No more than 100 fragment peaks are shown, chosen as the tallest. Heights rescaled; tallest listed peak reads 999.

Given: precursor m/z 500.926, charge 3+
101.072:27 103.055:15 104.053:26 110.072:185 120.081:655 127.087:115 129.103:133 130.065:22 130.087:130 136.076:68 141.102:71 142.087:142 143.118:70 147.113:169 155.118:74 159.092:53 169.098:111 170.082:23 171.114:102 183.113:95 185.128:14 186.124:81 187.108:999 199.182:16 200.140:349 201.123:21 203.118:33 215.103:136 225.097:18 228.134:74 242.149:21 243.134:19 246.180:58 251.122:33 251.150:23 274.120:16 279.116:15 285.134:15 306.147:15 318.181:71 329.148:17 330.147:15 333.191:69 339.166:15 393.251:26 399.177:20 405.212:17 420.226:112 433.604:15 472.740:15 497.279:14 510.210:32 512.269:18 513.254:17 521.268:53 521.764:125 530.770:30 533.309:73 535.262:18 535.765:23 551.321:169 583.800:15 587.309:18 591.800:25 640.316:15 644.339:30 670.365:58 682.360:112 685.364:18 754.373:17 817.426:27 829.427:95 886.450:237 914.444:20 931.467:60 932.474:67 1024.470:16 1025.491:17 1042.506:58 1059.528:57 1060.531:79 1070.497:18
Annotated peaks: y1 147.113 | y2 333.191 | y3 420.226 | y4 533.309 | y5 670.365 | y6 817.426 | y7 931.467 | y8 1059.528 | b2 215.103 | b3 329.148 | y1-H2O 129.103 | y1-NH3 130.087 | y7-NH3 914.444 | y8-NH3 1042.506 | y8-H2O 2+ 521.268 | y8-NH3 2+ 521.764 | a2 187.108 | int IS-H2O 183.113 | int NI-CO 200.140 | int IS 201.123 | int NI 228.134 | int IQ 242.149 | int HI 251.150 | int SW 274.120 | int FH 285.134 | int NFH 399.177 | imm. Q 101.072 | imm. H 110.072 | imm. F 120.081 | imm. W 159.092 | y7 13C 932.474
Leading candidate: N(deam)VNIQNFHISWK
Posterior probability: 90%
Modifications: deamidation on N1
Chemical formula: C69H101N19O19
Calculated monoisotopic mass: 1499.7521 Da
Bond coverage: 10 of 11
Source protein: Alpha-actinin-1 (ACTN1, P12814)
Position in protein: 163-174
Protein's organism: Homo sapiens
Neutral mass: 1499.756 Da

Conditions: The sample derives from Homo sapiens. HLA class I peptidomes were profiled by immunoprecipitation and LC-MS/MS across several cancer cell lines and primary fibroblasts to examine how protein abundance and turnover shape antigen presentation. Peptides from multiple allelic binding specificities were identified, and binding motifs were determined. These are HCD spectra.